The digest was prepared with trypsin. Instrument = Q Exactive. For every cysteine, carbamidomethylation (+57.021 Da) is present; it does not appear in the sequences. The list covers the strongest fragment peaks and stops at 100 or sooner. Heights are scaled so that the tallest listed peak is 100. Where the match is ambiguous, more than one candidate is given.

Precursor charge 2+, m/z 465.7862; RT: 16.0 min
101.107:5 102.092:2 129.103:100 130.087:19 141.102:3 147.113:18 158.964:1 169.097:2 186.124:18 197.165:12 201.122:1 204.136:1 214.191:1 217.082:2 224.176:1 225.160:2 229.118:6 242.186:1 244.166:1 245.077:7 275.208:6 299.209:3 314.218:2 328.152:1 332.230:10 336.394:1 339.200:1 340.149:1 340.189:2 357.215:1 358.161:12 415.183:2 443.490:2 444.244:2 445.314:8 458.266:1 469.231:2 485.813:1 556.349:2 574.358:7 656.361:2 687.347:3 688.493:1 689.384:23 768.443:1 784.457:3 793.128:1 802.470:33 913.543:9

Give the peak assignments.
147.113 = y1+ +K | 275.208 = y2+ +K | 332.230 = y3+ +G | 445.314 = y4+ +L | 574.358 = y5+ +E | 689.384 = y6+ +D | 802.470 = y7+ +L | 242.186 = b2+ +KL | 357.215 = b3+ +D | 656.361 = b6+ +ELG | 784.457 = b7+ +K | 129.103 = y1-H2O+ | 130.087 = y1-NH3+ | 314.218 = y3-H2O+ | 556.349 = y5-H2O+ | 224.176 = b2-H2O+ | 225.160 = b2-NH3+ | 339.200 = b3-H2O+ | 340.189 = b3-NH3+ | 469.231 = b4-NH3+ | 101.107 = a1+ | 214.191 = a2+ | 186.124 = GK internal | 201.122 = LD-CO internal | 217.082 = DE-CO internal | 229.118 = LD internal | 245.077 = DE internal | 299.209 = LGK internal | 340.149 = LDE-H2O internal | 358.161 = LDE internal | 415.183 = DELG internal

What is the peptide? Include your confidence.
KLDELGKK, probability 0.99